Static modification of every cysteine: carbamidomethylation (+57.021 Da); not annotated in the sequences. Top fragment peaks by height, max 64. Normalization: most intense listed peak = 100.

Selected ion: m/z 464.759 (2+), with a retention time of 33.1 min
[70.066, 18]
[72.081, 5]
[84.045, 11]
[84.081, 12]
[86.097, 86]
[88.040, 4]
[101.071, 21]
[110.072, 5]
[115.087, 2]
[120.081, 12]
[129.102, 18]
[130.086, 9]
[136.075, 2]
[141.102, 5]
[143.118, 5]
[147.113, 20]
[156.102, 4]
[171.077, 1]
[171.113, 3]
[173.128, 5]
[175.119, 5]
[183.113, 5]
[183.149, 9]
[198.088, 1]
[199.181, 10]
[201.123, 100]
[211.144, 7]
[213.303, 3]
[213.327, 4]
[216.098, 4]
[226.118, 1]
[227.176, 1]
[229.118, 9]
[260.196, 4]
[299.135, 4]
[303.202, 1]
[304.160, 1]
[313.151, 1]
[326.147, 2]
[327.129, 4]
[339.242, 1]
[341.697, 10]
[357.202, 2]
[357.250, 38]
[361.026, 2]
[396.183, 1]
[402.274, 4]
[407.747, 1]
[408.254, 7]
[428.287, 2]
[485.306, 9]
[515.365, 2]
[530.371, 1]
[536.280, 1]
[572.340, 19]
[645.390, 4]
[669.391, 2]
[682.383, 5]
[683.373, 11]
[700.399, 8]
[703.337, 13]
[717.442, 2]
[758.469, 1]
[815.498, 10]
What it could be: {"DIQSGAPLK": "99%"}
Chemical formula: C40H69N11O14; Monoisotopic mass: 927.5025 Da; Matched intensity: 75%; Backbone bonds with an ion: 7 of 8; Protein: Thymosin beta (DPMN_113171, A0A9D4KH13); Species: Dreissena polymorpha; Neutral mass: 927.503 Da; Order not fixed by the main ion series: D1-I2
Annotation:
[70.066, 18] = immonium P
[72.081, 5] = n/a
[84.045, 11] = immonium Q-17
[84.081, 12] = immonium K-17
[86.097, 86] = immonium L/I
[88.040, 4] = a1
[101.071, 21] = immonium Q
[110.072, 5] = n/a
[115.087, 2] = n/a
[120.081, 12] = n/a
[129.102, 18] = y1-18
[130.086, 9] = y1-17
[136.075, 2] = n/a
[141.102, 5] = n/a
[143.118, 5] = n/a
[147.113, 20] = y1
[156.102, 4] = n/a
[171.077, 1] = n/a
[171.113, 3] = n/a
[173.128, 5] = n/a
[175.119, 5] = n/a
[183.113, 5] = n/a
[183.149, 9] = int. PL-28
[198.088, 1] = int. QS-18
[199.181, 10] = n/a
[201.123, 100] = a2
[211.144, 7] = int. PL
[213.303, 3] = n/a
[213.327, 4] = n/a
[216.098, 4] = int. QS
[226.118, 1] = int. GAP
[227.176, 1] = n/a
[229.118, 9] = b2
[260.196, 4] = y2
[299.135, 4] = n/a
[303.202, 1] = n/a
[304.160, 1] = n/a
[313.151, 1] = int. SGAP
[326.147, 2] = n/a
[327.129, 4] = n/a
[339.242, 1] = y3-18
[341.697, 10] = y7-18^2
[357.202, 2] = n/a
[357.250, 38] = y3
[361.026, 2] = n/a
[396.183, 1] = n/a
[402.274, 4] = n/a
[407.747, 1] = n/a
[408.254, 7] = n/a
[428.287, 2] = y4
[485.306, 9] = y5
[515.365, 2] = n/a
[530.371, 1] = n/a
[536.280, 1] = n/a
[572.340, 19] = y6
[645.390, 4] = n/a
[669.391, 2] = n/a
[682.383, 5] = y7-18
[683.373, 11] = y7-17
[700.399, 8] = y7
[703.337, 13] = n/a
[717.442, 2] = n/a
[758.469, 1] = n/a
[815.498, 10] = n/a

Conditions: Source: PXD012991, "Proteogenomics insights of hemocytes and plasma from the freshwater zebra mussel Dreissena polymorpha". The sample was obtained from Dreissena polymorpha. Peptides were produced with trypsin as the protease. The instrument used was Q Exactive.